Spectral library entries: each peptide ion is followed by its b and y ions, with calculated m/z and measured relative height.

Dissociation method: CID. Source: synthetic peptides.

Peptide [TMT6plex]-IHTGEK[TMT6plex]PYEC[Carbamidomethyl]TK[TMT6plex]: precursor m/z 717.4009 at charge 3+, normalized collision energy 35
343.254; 200 b1
376.276; 80 y1
477.323; 60 y2
480.313; 130 b2
513.760; 30 y6 2+
562.845; 300 b6 2+
581.361; 50 b3
611.371; 30 b7 2+
637.354; 240 y3
638.382; 100 b4
692.903; 480 b8 2+
757.424; 300 b9 2+
766.397; 120 y4
767.425; 230 b5
785.421; 360 y9 2+
835.945; 490 y10 2+
837.440; 100 b10 2+
887.964; 30 b11 2+
904.474; 1000 y11 2+
929.460; 60 y5
1026.513; 420 y6
1124.683; 40 b6
1383.771; 20 y7
1384.799; 10 b8
1513.842; 20 b9

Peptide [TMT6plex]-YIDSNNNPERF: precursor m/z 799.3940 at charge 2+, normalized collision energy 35
322.187; 60 y2
393.234; 140 b1
506.318; 90 b2
548.283; 100 y4
621.345; 920 b3
662.326; 40 y5
708.377; 60 b4
716.855; 380 b10 2+
776.369; 50 y6
822.419; 40 b5
890.411; 30 y7
936.462; 80 b6
977.444; 1000 y8
1050.505; 230 b7
1092.470; 130 y9
1205.555; 140 y10
1276.601; 90 b9

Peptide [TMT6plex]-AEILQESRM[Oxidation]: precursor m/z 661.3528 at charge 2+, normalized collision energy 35
409.186; 500 y3
430.250; 250 b2
543.334; 250 b3
578.830; 1000 b8 2+
913.519; 1000 b6

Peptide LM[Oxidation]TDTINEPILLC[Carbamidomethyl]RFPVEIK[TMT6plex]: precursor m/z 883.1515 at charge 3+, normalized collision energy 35
261.127; 14 b2
376.276; 70 y1
407.765; 28 y5 2+
477.201; 56 b4
489.360; 56 y2
559.350; 56 y7 2+
578.249; 28 b5
618.402; 141 y3
639.366; 338 y8 2+
691.333; 70 b6
695.908; 268 y9 2+
717.471; 42 y4
805.376; 197 b7
808.992; 28 y11 2+
814.524; 197 y5
843.931; 14 b14 2+
857.518; 887 y12 2+
917.466; 338 b15 2+
922.039; 310 y13 2+
934.419; 85 b8
961.592; 253 y6
965.992; 14 b16 2+
979.061; 1000 y14 2+
1015.526; 56 b17 2+
1035.603; 324 y15 2+
1086.127; 282 y16 2+
1136.589; 28 b19 2+
1143.640; 225 y17 2+
1144.555; 127 b10
1194.164; 916 y18 2+
1257.640; 28 b11
1370.724; 14 b12
1390.808; 28 y9

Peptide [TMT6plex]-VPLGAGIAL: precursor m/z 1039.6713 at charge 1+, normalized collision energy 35
329.239; 110 b1
501.303; 20 y6
539.375; 90 b3
596.397; 90 b4
667.434; 150 b5
711.440; 1000 y8
724.456; 260 b6
837.540; 720 b7
908.577; 590 b8

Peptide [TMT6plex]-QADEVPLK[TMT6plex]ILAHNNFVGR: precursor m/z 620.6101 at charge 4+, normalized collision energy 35
232.140; 20 y2
331.209; 50 y3
358.229; 30 b1
422.215; 240 y7 2+
429.266; 60 b2
457.733; 80 y8 2+
478.277; 90 y4
499.967; 40 y11 3+
514.275; 60 y9 2+
537.661; 20 y12 3+
544.293; 280 b3
570.012; 720 y13 3+
570.817; 250 y10 2+
592.320; 420 y5
603.035; 250 y14 3+
630.040; 110 b13 3+
646.049; 200 y15 3+
668.054; 160 b14 3+
670.403; 230 b8 2+
673.335; 730 b4
684.391; 20 y16 3+
706.363; 420 y6
708.071; 150 y17 3+
717.077; 140 b15 3+
726.945; 440 b9 2+
749.446; 70 y11 2+
750.100; 150 b16 3+
769.107; 160 b17 3+
772.404; 600 b5
783.487; 430 b10 2+
805.988; 70 y12 2+
819.006; 810 b11 2+
843.422; 300 y7
854.515; 1000 y13 2+
887.535; 30 b12 2+
904.049; 20 y14 2+
914.459; 300 y8
982.541; 10 b7
1027.543; 50 y9
1061.602; 20 y17 2+
1140.627; 20 y10

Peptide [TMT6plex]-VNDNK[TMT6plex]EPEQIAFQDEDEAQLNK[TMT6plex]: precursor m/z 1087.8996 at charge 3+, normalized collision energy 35
329.239; 50 b1
376.276; 130 y1
443.282; 70 b2
490.319; 230 y2
515.308; 50 b5 2+
558.308; 640 b3
579.830; 340 b6 2+
588.309; 30 y8 2+
603.403; 280 y3
672.351; 50 b4
692.877; 260 b8 2+
709.852; 10 y10 2+
731.461; 240 y4
756.907; 520 b9 2+
783.386; 30 y11 2+
802.498; 340 y5
813.449; 680 b10 2+
848.967; 1000 b11 2+
922.501; 520 b12 2+
931.541; 460 y6
986.531; 250 b13 2+
1029.609; 110 b5
1044.044; 690 b14 2+
1046.568; 310 y7
1052.523; 110 y16 2+
1108.565; 180 b15 2+
1117.045; 20 y17 2+
1158.652; 440 b6
1166.079; 890 b16 2+
1175.611; 380 y8
1230.600; 180 b17 2+
1255.705; 30 b7
1266.119; 320 b18 2+
1290.637; 400 y9
1295.674; 70 y18 2+
1330.148; 470 b19 2+
1352.695; 870 y19 2+
1384.747; 110 b8
1386.690; 380 b20 2+
1410.209; 80 y20 2+
1418.696; 110 y10
1443.712; 210 b21 2+
1467.230; 310 y21 2+
1512.806; 50 b9
1565.765; 320 y11
1625.890; 80 b10
1636.802; 270 y12
1696.927; 60 b11
1749.886; 50 y13
1843.995; 40 b12
1877.944; 40 y14

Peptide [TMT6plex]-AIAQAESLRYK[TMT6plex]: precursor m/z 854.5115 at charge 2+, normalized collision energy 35
301.207; 500 b1
376.276; 210 y1
414.291; 620 b2
448.282; 30 y5 2+
485.328; 450 b3
512.803; 20 y6 2+
539.339; 370 y2
548.322; 50 y7 2+
585.346; 350 b9 2+
612.351; 60 y8 2+
613.387; 620 b4
647.869; 120 y9 2+
666.877; 60 b10 2+
684.424; 340 b5
695.440; 220 y3
704.411; 220 y10 2+
808.524; 200 y4
813.467; 820 b6
895.556; 950 y5
900.499; 190 b7
1013.583; 120 b8
1024.599; 370 y6
1095.636; 630 y7
1169.684; 290 b9
1223.695; 430 y8
1294.732; 1000 y9
1332.747; 160 b10
1407.816; 450 y10

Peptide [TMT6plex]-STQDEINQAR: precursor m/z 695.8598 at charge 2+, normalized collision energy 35
246.156; 20 y2
317.202; 70 b1
374.215; 40 y3
418.250; 50 b2
488.258; 70 y4
546.308; 100 b3
601.342; 280 y5
661.335; 1000 b4
730.384; 890 y6
790.378; 430 b5
845.411; 100 y7
903.462; 240 b6
973.470; 60 y8
1017.505; 120 b7
1074.517; 140 y9
1145.564; 100 b8
1216.601; 170 b9

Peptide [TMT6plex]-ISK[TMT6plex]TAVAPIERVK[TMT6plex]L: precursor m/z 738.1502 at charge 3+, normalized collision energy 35
343.254; 133 b1
372.768; 311 y4 2+
394.276; 67 b3 2+
430.286; 67 b2
444.800; 178 b4 2+
480.318; 556 b5 2+
489.360; 178 y2
529.852; 622 b6 2+
542.358; 244 y7 2+
565.371; 667 b7 2+
577.877; 133 y8 2+
588.428; 222 y3
613.897; 89 b8 2+
627.411; 89 y9 2+
662.929; 133 y10 2+
670.439; 133 b9 2+
713.453; 156 y11 2+
744.529; 89 y4
787.544; 89 b3
813.011; 178 b11 2+
862.545; 89 b12 2+
873.572; 44 y5
888.592; 44 b4
892.082; 178 y12 2+
935.598; 1000 y13 2+
959.629; 111 b5
1058.697; 178 b6
1083.709; 444 y7
1129.734; 267 b7
1154.746; 244 y8
1253.814; 111 y9
1324.851; 44 y10
1425.899; 44 y11
1468.914; 89 b10

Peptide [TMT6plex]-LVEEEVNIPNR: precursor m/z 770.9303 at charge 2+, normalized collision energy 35
343.254; 727 b1
386.215; 500 y3
442.323; 455 b2
499.299; 227 y4
571.365; 864 b3
613.342; 227 y5
700.408; 545 b4
712.410; 864 y6
829.450; 727 b5
841.453; 409 y7
928.519; 364 b6
970.495; 500 y8
1042.562; 818 b7
1099.538; 682 y9
1155.646; 1000 b8
1198.606; 955 y10
1366.742; 136 b10

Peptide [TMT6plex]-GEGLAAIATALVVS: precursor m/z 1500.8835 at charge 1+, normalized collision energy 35
473.256; 30 b3
586.340; 90 b4
657.377; 160 b5
728.414; 290 b6
773.477; 30 y8
841.498; 370 b7
912.535; 290 b8
1013.583; 230 b9
1084.620; 350 b10
1085.656; 20 y12
1197.704; 830 b11
1296.772; 1000 b12
1395.841; 790 b13

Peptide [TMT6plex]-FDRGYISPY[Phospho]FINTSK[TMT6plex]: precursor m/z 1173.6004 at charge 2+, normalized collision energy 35
376.276; 640 y1
377.239; 140 b1
463.308; 130 y2
492.266; 340 b2
564.355; 120 y3
591.294; 10 y7 2+
639.820; 20 y8 2+
648.367; 150 b3
678.398; 250 y4
683.336; 360 y9 2+
704.829; 50 b9 2+
705.388; 100 b4
739.878; 30 y10 2+
778.363; 20 b10 2+
791.482; 170 y5
821.410; 50 y11 2+
834.905; 50 b11 2+
849.921; 190 y12 2+
868.451; 280 b5
891.926; 90 b12 2+
927.971; 530 y13 2+
938.551; 170 y6
942.450; 70 b13 2+
981.536; 900 b6
985.966; 160 b14 2+
1068.568; 910 b7
1165.620; 20 b8
1181.581; 90 y7
1278.633; 1000 y8
1365.665; 790 y9
1408.650; 120 b9
1478.749; 190 y10
1555.718; 80 b10
1641.813; 70 y11
1668.802; 140 b11
1698.834; 110 y12
1782.845; 80 b12
1854.935; 160 y13
1883.893; 20 b13
1969.962; 20 y14
1970.925; 30 b14